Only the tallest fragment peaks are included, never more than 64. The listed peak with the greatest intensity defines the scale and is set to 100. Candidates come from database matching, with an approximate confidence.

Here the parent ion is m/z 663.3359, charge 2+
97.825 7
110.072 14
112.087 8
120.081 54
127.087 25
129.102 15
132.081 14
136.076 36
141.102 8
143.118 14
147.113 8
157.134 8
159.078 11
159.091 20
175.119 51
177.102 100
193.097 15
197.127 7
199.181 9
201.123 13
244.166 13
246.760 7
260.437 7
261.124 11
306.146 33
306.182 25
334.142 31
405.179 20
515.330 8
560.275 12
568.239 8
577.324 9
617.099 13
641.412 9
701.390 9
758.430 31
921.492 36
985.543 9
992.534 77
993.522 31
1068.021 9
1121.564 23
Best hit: (+57.02)-FEAYGWQVIR
Reliability: 65%
Other contenders: FE(+57.02)AYGWQVIR (20%)
Annotated peaks (first sequence):
ion	m/z
a1	177.102
y8	992.534
imm F	120.081
y1	175.119
imm Y	136.076
y7	921.492
a2	306.146
b2	334.142
y6	758.430
y9	1121.564
imm W	159.091
b3	405.179
b4	568.239
imm R-17	112.087
y4	515.330

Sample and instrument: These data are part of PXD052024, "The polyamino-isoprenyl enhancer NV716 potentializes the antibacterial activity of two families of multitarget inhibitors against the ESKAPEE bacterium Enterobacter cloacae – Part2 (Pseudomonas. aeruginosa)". The specimen is from Pseudomonas aeruginosa BWHPSA046. The sample: strain: PAO1; material: total cell lysate; extract: streptavidin enrichment of desthiobiotin-clicked proteins. Protease: trypsin. Mass spectrometer used: Q Exactive Plus. Charge deconvolution was applied to those fragments whose charge was readable.